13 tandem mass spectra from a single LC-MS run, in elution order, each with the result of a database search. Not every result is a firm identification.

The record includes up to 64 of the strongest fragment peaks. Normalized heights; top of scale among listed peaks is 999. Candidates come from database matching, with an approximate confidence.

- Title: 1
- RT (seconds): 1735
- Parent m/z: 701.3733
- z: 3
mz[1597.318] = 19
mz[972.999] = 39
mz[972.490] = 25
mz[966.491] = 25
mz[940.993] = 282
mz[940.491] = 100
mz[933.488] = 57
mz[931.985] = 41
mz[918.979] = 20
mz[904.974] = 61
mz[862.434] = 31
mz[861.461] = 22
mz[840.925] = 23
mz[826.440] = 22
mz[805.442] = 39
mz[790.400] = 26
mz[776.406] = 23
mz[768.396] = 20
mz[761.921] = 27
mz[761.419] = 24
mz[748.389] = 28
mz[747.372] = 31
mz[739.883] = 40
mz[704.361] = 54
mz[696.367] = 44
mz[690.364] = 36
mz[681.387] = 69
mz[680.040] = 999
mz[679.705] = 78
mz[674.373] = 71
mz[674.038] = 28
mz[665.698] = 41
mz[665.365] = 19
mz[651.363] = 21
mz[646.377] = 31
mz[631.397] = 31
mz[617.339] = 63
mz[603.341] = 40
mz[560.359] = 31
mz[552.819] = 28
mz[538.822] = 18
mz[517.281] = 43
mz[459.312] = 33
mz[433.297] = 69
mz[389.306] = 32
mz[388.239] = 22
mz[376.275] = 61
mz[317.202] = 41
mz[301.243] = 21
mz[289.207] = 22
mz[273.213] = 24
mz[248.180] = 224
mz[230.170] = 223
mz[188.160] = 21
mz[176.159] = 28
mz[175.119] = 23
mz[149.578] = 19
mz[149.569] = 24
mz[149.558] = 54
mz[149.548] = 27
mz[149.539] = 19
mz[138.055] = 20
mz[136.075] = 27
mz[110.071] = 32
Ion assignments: 376.275 y1 | 826.440 y5 | 317.202 b1 | 388.239 b2 | 517.281 b3 | 704.361 b8(2+) | 739.883 b9(2+) | 790.400 b10(2+) | 459.312 y2-CH4SO | 560.359 y3-CH4SO | 631.397 y4-CH4SO | 289.207 a1 | 680.040 precursor-CH4SO(3+) | 230.170 tag ion
Best hit: (tmt)-SAESE(cam)K(tmt)EMATM(ox)K(tmt) - long shot; (tmt)-SAESEK(tmt)E(cam)MATM(ox)K(tmt) - long shot
Positional isomers that this scan does not fully resolve.

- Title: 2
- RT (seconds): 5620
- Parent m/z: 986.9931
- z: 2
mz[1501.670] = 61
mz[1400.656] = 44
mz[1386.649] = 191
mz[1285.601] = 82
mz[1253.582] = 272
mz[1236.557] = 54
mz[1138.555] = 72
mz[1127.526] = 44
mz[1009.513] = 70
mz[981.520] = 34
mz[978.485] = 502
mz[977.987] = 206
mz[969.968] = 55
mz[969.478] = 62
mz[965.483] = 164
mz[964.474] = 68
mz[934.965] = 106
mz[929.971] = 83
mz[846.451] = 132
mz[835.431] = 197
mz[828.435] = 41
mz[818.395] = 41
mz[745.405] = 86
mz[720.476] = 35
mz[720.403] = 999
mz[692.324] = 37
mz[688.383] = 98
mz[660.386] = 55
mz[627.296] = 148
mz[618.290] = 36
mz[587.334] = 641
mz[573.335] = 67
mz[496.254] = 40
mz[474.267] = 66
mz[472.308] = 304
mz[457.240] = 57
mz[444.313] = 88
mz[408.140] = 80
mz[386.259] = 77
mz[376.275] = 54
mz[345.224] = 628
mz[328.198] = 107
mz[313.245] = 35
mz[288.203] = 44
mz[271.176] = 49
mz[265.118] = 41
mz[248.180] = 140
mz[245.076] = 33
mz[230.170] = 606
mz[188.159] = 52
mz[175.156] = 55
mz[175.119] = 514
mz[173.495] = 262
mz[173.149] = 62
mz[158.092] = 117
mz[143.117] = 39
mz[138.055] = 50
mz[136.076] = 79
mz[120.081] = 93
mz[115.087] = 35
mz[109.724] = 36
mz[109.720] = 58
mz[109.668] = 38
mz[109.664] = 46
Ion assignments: 175.119 y1 | 288.203 y2 | 345.224 y3 | 474.267 y4 | 573.335 y5 | 720.403 y6 | 835.431 y7 | 964.474 y8 | 1127.526 y9 | 1285.601 y11 | 1386.649 y12 | 1501.670 y13 | 929.971 y14(2+) | 472.308 b2 | 587.334 b3 | 688.383 b4 | 745.405 b5 | 846.451 b6 | 1009.513 b7 | 1138.555 b8 | 1253.582 b9 | 627.296 b9(2+) | 1400.656 b10 | 158.092 y1-NH3 | 271.176 y2-NH3 | 328.198 y3-NH3 | 457.240 y4-NH3 | 818.395 y7-NH3 | 828.435 b6-H2O | 496.254 b7-H2O(2+) | 1236.557 b9-NH3 | 618.290 b9-H2O(2+) | 444.313 a2 | 660.386 a4 | 981.520 a7 | 977.987 precursor-H2O(2+) | 978.485 precursor-NH3(2+) | 245.076 internal ED | 265.118 internal TY | 408.140 internal YED | 120.081 immonium F | 136.076 immonium Y | 230.170 tag ion
Best hit: NK(tmt)DTGTYEDFVEGLR - near certain

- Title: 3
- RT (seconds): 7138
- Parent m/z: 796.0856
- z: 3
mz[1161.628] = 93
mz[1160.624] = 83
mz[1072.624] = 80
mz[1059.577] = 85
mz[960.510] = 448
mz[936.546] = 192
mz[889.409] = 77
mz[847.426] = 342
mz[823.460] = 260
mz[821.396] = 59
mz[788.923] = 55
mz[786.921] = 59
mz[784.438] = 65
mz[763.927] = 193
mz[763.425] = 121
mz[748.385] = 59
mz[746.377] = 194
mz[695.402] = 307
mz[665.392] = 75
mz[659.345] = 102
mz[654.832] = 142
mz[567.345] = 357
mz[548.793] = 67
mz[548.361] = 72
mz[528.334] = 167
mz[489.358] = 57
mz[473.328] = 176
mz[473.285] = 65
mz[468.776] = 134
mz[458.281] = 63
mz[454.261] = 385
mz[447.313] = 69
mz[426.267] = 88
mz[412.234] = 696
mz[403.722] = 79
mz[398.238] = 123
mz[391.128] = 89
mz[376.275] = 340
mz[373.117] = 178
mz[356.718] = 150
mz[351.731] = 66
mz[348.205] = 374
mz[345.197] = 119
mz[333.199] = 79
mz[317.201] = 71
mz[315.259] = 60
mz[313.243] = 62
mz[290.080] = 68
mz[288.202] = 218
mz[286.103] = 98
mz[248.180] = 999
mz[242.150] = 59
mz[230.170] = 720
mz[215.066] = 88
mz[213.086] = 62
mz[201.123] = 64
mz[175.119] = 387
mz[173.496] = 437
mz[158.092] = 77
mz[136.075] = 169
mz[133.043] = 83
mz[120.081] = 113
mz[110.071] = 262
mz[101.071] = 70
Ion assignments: 175.119 y1 | 473.285 y4 | 659.345 y6 | 746.377 y7 | 847.426 y8 | 960.510 y9 | 1059.577 y10 | 1160.624 y11 | 317.201 b1 | 454.261 b2 | 567.345 b3 | 695.402 b4 | 348.205 b4(2+) | 823.460 b5 | 412.234 b5(2+) | 936.546 b6 | 468.776 b6(2+) | 548.793 b7(2+) | 158.092 y1-NH3 | 403.722 b5-NH3(2+) | 654.832 b9-H2O(2+) | 426.267 a2 | 201.123 internal TV | 242.150 internal IQ | 290.080 internal C(cam)E | 373.117 internal C(cam)ET-H2O | 391.128 internal C(cam)ET | 101.071 immonium Q | 110.071 immonium H | 133.043 immonium C(cam) | 230.170 tag ion | 1161.628 y11 iso1
Best hit: (tmt)-SHIQQIC(cam)ETVLTSGENLAR picked at isotope +1 - near certain

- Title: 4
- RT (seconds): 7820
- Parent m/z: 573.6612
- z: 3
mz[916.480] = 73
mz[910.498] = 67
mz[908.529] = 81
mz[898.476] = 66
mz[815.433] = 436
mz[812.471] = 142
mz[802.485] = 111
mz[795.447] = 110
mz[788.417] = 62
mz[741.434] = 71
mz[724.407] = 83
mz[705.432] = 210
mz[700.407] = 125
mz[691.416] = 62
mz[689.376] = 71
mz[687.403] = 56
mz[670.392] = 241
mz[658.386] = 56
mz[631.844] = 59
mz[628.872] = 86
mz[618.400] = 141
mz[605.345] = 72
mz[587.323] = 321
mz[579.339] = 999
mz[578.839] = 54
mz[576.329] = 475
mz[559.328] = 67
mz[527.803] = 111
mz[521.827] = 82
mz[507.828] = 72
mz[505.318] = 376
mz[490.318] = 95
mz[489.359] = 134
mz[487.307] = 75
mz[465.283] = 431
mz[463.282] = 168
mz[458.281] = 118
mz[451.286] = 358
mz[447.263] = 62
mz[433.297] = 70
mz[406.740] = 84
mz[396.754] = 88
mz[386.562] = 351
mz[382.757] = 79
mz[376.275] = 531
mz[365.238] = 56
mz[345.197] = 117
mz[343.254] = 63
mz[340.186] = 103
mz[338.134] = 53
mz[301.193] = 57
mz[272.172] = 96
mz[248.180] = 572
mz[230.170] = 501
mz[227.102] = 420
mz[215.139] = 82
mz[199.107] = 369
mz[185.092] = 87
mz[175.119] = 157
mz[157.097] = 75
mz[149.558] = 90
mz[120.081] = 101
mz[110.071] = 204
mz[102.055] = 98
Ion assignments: 376.275 y1 | 505.318 y2 | 618.400 y3 | 705.432 y4 | 802.485 y5 | 345.197 b1 | 458.281 b2 | 587.323 b3 | 700.407 b4 | 815.433 b5 | 916.480 b6 | 487.307 y2-H2O | 301.193 y3-NH3(2+) | 898.476 b6-H2O | 559.328 a3 | 102.055 immonium E | 230.170 tag ion
Best hit: (tmt)-DLELDTPSIEK(tmt) picked at isotope +1 - near certain

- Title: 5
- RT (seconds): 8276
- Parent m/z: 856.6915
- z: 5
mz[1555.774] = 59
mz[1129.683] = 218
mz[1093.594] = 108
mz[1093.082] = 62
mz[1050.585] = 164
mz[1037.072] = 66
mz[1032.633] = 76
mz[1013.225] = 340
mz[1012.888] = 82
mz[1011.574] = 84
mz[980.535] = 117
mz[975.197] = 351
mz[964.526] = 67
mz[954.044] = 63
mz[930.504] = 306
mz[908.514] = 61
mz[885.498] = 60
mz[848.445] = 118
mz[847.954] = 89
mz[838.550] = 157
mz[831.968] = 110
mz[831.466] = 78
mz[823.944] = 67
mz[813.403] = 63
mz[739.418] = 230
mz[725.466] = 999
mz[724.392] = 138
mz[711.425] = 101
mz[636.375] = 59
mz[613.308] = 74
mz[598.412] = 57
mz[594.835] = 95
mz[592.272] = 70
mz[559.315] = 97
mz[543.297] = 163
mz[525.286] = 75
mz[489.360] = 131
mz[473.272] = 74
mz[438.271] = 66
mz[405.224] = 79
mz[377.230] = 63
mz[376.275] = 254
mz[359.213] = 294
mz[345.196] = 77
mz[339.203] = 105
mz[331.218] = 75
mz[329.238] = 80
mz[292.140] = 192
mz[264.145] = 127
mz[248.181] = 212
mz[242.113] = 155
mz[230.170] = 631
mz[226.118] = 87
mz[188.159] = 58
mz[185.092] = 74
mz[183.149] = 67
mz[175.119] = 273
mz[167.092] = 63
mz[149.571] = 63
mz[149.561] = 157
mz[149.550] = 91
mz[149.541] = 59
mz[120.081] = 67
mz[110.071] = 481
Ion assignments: 175.119 y1 | 725.466 y6 | 838.550 y7 | 1032.633 y9 | 1129.683 y10 | 377.230 y10(3+) | 359.213 b1 | 543.297 b3 | 739.418 b5 | 964.526 b7 | 831.466 b11(2+) | 885.498 b19(3+) | 975.197 b22(3+) | 1012.888 b23(3+) | 1050.585 b24(3+) | 525.286 b3-H2O | 331.218 a1 | 711.425 a5 | 185.092 internal PS | 226.118 internal PQ | 292.140 internal PGH | 339.203 internal PIQ | 405.224 internal LPGH | 438.271 internal PIQV | 110.071 immonium H | 230.170 tag ion | 831.968 b11(2+) iso1 | 1013.225 b23(3+) iso1
Best hit: (tmt)-EPSPVPQPENK(tmt)PESK(tmt)PGPAGPDLLPGHIPIQVIR picked at isotope +1 - very likely

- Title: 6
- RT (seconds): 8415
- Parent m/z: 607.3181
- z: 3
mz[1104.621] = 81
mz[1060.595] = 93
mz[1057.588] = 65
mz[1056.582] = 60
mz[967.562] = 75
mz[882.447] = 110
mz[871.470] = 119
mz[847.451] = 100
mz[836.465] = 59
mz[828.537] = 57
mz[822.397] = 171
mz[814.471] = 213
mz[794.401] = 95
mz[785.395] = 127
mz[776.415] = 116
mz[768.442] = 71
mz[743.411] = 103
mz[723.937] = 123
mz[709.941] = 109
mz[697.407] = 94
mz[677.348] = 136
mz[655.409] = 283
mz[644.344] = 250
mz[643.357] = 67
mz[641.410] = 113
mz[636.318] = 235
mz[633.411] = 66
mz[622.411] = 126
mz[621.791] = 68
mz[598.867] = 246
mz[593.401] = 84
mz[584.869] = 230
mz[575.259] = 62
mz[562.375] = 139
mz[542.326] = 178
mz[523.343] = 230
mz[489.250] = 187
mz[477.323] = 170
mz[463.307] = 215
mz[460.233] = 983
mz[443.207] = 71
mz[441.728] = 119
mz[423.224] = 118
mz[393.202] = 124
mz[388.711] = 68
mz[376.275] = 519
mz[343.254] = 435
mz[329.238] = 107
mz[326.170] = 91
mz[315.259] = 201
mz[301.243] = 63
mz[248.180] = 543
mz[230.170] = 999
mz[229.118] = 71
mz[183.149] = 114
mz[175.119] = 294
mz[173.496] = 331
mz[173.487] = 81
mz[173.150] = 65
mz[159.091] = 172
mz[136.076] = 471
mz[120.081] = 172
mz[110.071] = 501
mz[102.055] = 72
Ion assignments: 376.275 y1 | 477.323 y2 | 697.407 y4 | 768.442 y5 | 489.250 b3 | 636.318 b4 | 822.397 b5 | 794.401 a5 | 102.055 immonium E | 120.081 immonium F | 136.076 immonium Y | 159.091 immonium W | 230.170 tag ion
Best hit: (tmt)-GSDFWVEAGYTK(tmt) picked at isotope +2 - very likely

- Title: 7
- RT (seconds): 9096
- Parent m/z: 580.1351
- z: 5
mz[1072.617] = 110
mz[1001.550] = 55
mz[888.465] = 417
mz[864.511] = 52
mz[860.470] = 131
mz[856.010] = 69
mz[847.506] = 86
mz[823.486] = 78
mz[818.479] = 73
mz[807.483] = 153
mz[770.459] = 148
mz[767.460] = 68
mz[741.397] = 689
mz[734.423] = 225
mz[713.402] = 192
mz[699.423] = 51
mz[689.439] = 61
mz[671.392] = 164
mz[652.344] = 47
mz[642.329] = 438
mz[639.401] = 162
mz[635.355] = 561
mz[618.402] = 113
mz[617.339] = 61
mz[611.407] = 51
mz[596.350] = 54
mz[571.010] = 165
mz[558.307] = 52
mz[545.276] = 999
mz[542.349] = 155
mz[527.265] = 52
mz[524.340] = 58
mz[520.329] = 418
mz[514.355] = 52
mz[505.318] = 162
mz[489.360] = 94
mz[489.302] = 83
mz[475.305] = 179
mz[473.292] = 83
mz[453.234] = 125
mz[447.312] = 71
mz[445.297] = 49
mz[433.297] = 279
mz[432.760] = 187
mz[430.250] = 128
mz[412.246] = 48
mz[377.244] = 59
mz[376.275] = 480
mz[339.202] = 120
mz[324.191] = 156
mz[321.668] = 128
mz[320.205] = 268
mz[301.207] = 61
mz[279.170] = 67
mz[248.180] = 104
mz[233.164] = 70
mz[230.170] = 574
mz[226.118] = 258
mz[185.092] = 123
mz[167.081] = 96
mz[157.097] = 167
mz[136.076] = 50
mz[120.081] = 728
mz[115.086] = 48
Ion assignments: 376.275 y1 | 433.297 y2 | 520.329 y3 | 635.355 y4 | 734.423 y5 | 847.506 y6 | 1072.617 y8 | 807.483 y11(2+) | 856.010 y12(2+) | 571.010 y12(3+) | 301.207 b1 | 430.250 b2 | 545.276 b3 | 642.329 b4 | 741.397 b5 | 888.465 b6 | 1001.550 b7 | 617.339 y4-H2O | 527.265 b3-H2O | 713.402 a5 | 860.470 a6 | 157.097 internal PS-CO | 167.081 internal PS-H2O | 185.092 internal PS | 226.118 internal PQ | 339.202 internal PQI | 445.297 internal SK(tmt) | 524.340 internal PSK(tmt)-H2O | 542.349 internal PSK(tmt) | 639.401 internal PPSK(tmt) | 767.460 internal PSK(tmt)PQ | 823.486 internal PSPPSK(tmt) | 864.511 internal PPSK(tmt)PQ | 120.081 immonium F | 230.170 tag ion
Best hit: (tmt)-AEDPVFLPSPPSK(tmt)PQIVDSGK(tmt) picked at isotope +1 - near certain

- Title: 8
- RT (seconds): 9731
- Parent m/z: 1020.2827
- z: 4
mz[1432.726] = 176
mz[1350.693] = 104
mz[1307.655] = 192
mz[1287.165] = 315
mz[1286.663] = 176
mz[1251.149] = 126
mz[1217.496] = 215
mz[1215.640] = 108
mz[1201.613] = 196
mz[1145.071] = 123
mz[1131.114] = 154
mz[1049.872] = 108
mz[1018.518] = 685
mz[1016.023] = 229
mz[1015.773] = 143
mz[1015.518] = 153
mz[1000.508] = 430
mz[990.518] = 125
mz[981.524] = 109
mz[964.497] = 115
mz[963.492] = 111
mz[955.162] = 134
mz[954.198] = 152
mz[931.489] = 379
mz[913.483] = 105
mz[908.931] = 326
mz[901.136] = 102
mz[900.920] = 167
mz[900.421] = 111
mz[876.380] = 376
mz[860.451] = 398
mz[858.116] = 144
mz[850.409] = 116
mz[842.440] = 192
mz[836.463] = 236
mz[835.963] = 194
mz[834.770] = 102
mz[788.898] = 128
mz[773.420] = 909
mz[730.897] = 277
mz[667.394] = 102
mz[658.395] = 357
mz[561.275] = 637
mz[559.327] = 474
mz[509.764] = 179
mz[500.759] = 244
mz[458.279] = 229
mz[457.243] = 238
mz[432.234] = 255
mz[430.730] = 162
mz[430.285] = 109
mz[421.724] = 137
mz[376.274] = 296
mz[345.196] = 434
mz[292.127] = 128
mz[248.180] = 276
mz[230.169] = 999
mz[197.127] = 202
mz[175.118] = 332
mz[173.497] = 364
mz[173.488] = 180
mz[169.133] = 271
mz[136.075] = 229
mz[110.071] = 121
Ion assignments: 175.118 y1 | 432.234 y3 | 561.275 y4 | 876.380 y7 | 1217.496 y10 | 908.931 y13(2+) | 1145.071 y15(2+) | 1201.613 y16(2+) | 1251.149 y17(2+) | 1286.663 y18(2+) | 858.116 y18(3+) | 1350.693 y19(2+) | 955.162 y20(3+) | 345.196 b1 | 458.279 b2 | 559.327 b3 | 658.395 b4 | 773.420 b5 | 860.451 b6 | 931.489 b7 | 1018.518 b8 | 1131.114 b17(2+) | 954.198 b20(3+) | 900.421 y13-NH3(2+) | 842.440 b6-H2O | 913.483 b7-H2O | 1000.508 b8-H2O | 430.285 a2 | 1015.518 precursor-H2O(4+) | 1015.773 precursor-NH3(4+) | 169.133 internal PV-CO | 197.127 internal PV | 292.127 internal YQ | 136.075 immonium Y | 230.169 tag ion | 900.920 y13-NH3(2+) iso1 | 1016.023 precursor-NH3(4+) iso1 | 1287.165 y18(2+) iso1
Best hit: (tmt)-DLTVDSASPVYQAVIK(tmt)N(deam)QNK(tmt)PEDEADEWAR picked at isotope +1 - very likely

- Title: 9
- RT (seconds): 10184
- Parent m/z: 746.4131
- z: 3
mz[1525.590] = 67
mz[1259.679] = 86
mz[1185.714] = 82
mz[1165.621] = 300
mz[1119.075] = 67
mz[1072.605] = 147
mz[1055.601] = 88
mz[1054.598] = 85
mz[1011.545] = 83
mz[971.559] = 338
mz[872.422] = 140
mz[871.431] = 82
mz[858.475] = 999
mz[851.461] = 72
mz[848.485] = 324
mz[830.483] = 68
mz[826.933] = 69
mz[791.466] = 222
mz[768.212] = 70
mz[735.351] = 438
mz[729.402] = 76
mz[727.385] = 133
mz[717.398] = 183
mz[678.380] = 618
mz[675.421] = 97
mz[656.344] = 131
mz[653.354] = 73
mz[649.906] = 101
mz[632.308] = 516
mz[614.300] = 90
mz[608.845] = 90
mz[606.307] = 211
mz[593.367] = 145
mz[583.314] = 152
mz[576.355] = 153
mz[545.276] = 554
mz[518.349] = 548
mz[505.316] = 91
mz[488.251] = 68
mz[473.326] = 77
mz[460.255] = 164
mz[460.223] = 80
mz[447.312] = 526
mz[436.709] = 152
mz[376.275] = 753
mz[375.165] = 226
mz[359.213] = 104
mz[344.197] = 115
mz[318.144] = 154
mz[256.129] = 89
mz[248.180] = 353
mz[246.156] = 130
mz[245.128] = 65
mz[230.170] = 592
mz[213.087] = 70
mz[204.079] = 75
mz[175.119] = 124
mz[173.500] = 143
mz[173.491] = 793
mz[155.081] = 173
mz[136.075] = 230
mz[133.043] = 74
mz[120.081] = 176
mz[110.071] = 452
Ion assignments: 376.275 y1 | 447.312 y2 | 518.349 y3 | 678.380 y4 | 791.466 y5 | 848.485 y6 | 1011.545 y7 | 1165.621 y9 | 583.314 y9(2+) | 359.213 b1 | 545.276 b3 | 632.308 b4 | 858.475 b6 | 971.559 b7 | 1072.605 b8 | 614.300 b4-H2O | 727.385 b5-H2O | 1054.598 b8-H2O | 830.483 a6 | 155.081 internal PG | 256.129 internal TPG | 318.144 internal PGY | 375.165 internal PGYG | 488.251 internal PGYGL | 133.043 immonium C(cam) | 136.075 immonium Y | 230.170 tag ion | 1055.601 b8-H2O iso1
Best hit: (tmt)-EAN(deam)SIIITPGYGLC(cam)AAK(tmt) - near certain

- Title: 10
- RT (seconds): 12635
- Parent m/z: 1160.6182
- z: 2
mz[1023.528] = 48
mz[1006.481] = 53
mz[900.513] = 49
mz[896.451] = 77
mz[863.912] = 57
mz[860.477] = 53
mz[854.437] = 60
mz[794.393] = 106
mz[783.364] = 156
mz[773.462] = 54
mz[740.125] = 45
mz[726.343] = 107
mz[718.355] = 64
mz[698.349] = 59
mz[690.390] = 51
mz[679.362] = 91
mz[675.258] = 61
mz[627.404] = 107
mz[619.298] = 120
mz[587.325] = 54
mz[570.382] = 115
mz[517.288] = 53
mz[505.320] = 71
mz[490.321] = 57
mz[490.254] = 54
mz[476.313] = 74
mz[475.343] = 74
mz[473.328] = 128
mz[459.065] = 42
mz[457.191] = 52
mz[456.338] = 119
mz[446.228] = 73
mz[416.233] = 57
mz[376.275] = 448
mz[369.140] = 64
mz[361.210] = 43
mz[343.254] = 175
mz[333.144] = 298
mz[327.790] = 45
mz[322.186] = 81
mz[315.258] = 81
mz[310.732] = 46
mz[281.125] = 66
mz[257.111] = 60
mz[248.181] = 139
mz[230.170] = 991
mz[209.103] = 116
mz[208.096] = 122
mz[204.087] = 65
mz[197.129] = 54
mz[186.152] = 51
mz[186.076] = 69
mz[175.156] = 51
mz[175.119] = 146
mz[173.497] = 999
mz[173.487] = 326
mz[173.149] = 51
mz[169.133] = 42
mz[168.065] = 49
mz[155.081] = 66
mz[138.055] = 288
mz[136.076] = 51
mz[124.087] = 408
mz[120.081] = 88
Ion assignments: 376.275 y1 | 473.328 y2 | 570.382 y3 | 627.404 y4 | 900.513 y6 | 361.210 b1 | 490.254 b2 | 619.298 b3 | 230.170 tag ion
Best hit: (tmt)-MEEVTADSITLSWGPPK(tmt) picked at isotope +1 - very likely

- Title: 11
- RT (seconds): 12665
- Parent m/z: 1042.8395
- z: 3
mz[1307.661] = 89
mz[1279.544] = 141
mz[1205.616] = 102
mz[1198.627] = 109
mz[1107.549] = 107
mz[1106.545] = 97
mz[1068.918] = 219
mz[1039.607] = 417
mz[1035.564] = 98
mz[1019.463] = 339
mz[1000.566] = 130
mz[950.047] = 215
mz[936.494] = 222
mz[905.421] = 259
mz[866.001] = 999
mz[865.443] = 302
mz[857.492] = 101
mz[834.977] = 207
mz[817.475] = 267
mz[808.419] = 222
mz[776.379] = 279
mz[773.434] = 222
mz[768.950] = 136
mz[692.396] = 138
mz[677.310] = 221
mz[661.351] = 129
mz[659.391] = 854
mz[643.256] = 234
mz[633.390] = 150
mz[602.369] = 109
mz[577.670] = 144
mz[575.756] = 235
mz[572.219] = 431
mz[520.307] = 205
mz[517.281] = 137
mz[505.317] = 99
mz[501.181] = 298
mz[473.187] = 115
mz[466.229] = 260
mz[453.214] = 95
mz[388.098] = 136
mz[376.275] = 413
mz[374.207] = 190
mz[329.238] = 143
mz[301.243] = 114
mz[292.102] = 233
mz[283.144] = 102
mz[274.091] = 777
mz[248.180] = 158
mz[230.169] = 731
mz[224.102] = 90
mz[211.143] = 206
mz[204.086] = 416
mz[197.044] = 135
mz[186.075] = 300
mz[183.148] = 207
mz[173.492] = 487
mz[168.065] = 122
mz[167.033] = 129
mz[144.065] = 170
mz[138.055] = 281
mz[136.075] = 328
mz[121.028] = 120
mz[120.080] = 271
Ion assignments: 376.275 y1 | 505.317 y2 | 659.391 y4 | 773.434 y5 | 936.494 y6 | 1035.564 y7 | 1198.627 y8 | 517.281 b3 | 677.310 b4 | 776.379 b5 | 905.421 b6 | 1019.463 b7 | 1279.544 b9 | 374.207 internal PIY | 120.080 immonium F | 136.075 immonium Y | 230.169 tag ion
Best hit: (tmt)-TADC(cam)VENMEYFQPIYVYNPGEK(tmt) picked at isotope +1 - near certain

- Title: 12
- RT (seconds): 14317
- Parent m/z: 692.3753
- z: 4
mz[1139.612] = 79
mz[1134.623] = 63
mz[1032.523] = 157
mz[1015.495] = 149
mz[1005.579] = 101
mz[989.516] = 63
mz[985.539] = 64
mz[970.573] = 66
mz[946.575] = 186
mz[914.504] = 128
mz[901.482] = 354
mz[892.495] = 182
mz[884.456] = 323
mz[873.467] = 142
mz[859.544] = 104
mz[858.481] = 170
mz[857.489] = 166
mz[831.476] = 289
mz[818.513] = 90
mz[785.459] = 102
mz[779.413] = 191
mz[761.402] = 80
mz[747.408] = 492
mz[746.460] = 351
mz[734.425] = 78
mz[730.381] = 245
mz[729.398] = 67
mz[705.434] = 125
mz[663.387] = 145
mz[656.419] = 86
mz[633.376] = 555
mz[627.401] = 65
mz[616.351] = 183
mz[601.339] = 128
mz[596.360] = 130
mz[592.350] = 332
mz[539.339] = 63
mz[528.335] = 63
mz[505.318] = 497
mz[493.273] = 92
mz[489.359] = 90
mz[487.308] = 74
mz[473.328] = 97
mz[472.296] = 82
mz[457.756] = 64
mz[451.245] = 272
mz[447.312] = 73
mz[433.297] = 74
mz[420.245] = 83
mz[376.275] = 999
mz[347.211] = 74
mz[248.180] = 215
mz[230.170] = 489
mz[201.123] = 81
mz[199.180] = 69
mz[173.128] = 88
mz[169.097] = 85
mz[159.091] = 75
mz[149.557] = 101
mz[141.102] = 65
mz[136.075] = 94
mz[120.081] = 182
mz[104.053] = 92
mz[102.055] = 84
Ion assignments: 376.275 y1 | 505.318 y2 | 592.350 y3 | 663.387 y4 | 734.425 y5 | 831.476 y6 | 779.413 b5 | 892.495 b6 | 1005.579 b7 | 1134.623 b8 | 487.308 y2-H2O | 761.402 b5-H2O | 102.055 immonium E | 136.075 immonium Y | 230.170 tag ion
Best hit: (tmt)-IYEGSILEADC(cam)DILIPAASEK(tmt) picked at isotope +1 - near certain

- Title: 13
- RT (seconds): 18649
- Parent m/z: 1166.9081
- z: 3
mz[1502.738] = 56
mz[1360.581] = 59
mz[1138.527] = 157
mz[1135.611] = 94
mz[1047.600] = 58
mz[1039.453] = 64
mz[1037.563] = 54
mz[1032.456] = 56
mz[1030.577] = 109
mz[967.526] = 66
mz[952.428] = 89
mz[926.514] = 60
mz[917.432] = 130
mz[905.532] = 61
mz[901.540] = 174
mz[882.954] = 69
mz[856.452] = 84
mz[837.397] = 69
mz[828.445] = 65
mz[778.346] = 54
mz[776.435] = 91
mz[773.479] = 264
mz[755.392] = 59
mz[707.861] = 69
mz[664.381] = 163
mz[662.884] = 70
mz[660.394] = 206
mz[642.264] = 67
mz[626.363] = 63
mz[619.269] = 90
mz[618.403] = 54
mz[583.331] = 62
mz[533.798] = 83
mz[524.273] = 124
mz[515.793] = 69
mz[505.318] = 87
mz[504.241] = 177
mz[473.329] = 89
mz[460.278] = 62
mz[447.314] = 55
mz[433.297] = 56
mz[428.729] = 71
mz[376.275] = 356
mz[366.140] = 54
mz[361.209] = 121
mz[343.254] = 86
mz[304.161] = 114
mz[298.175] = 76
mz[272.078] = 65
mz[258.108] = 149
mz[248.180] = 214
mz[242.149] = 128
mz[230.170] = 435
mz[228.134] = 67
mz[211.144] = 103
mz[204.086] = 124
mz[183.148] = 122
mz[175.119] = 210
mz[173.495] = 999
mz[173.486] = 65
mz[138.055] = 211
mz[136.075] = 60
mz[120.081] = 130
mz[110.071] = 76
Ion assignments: 175.119 y1 | 778.346 y6 | 361.209 b1 | 524.273 b2 | 837.397 b5 | 952.428 b6 | 1039.453 b7 | 1138.527 b8 | 120.081 immonium F | 136.075 immonium Y | 230.170 tag ion
Best hit: (tmt)-MYPTDDSVPLSAGTLDQPLFEVIQEAM(ox)QR picked at isotope +2 - toss-up; (tmt)-MYPTDDSVPLSAGTLDQ(deam)PLFEVIQEAM(ox)QR picked at isotope +1 - long shot; (tmt)-MYPTDDSVPLSAGTLDQPLFEVIQEAM(ox)Q(deam)R picked at isotope +1 - long shot
The extra dalton could be deamidation or an isotope peak.

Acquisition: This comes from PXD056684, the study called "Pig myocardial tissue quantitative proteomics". Material from Sus scrofa domesticus was analysed. The proteins had been digested by trypsin. MS/MS on Orbitrap Fusion, fragmentation by HCD.